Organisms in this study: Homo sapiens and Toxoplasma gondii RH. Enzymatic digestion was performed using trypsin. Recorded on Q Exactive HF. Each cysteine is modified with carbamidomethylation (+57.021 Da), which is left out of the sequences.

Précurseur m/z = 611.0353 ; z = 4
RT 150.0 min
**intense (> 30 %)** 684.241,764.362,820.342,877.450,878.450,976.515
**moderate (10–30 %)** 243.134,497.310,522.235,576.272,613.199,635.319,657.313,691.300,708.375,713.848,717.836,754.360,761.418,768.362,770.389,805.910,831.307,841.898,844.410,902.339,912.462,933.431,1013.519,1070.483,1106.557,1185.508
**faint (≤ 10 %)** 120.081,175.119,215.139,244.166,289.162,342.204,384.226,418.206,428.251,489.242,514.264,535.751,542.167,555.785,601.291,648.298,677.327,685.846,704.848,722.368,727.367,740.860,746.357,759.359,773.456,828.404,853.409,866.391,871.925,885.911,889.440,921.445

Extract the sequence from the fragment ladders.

With a charge of 4+, the precursor at m/z 611.0353 amounts to 2440.112 Da as a neutral molecule.

y ions read from the C-terminal end; the starting point is water plus a proton (19.018):
y1 175.119: +156.101 = R
y? 289.162: +114.043 = a mass that would fit N, or G + G
y? 418.206: +129.044 = E
y? 489.242: +71.036 = A
y? 576.272: +87.030 = S
y? 691.300: +115.028 = D
y? 820.342: +129.042 = E
y? 933.431: +113.089 = L/I
y? 1070.483: +137.052 = H
y? 1185.508: +115.025 = D
From the last y ion to the intact peptide (MH+): 1255.61 = a gap that this step does not resolve

b-ion series, N-terminus onward, starting at 1.007 (a proton):
b? 542.167: +541.160 = a gap that this step does not resolve
b? 613.199: +71.032 = A
b? 684.241: +71.042 = A
b? 831.307: +147.066 = F
b? 902.339: +71.032 = A

Joining the ladders at b 902.339 and y 1185.508: 354.28 = a gap that this step does not resolve

Reading, N- to C-terminus: {541.160}AAFA{354.28}DHLEDSAE{114.043}R (unresolved stretches are given as masses). Mass does not tell L from I, so L stands for either.

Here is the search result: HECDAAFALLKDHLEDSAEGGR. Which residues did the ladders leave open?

HEC[+57.0215]D accounts for the 541.160 gap (calc. 541.159).
LLK accounts for the 354.28 gap (calc. 354.263).
GG accounts for the 114.043 gap (calc. 114.043).
Peptide mass: 2440.108 Da (calculated).

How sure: firm
Explained peaks: 120.08 F immonium, 175.12 y1, 289.16 y3, 418.21 y4, 489.24 y5, 535.75 y10^2, 542.17 b4, 576.27 y6, 613.20 b5, 648.30 y12-18^2, 657.31 y12^2, 677.33 b12-18^2, 684.24 b6, 691.30 y7, 704.85 y13-18^2, 713.85 y13^2, 770.39 y14^2, 805.91 y15^2, 820.34 y8, 831.31 b7, 902.34 b8, 933.43 y9, 1070.48 y10, 1185.51 y11
Likely co-fragmented peptide: IEVIEIMTDR [z=2] - 243.13 b2, 342.20 b3, 522.24 y4, 635.32 y5, 764.36 y6, 877.45 y7, 976.52 y8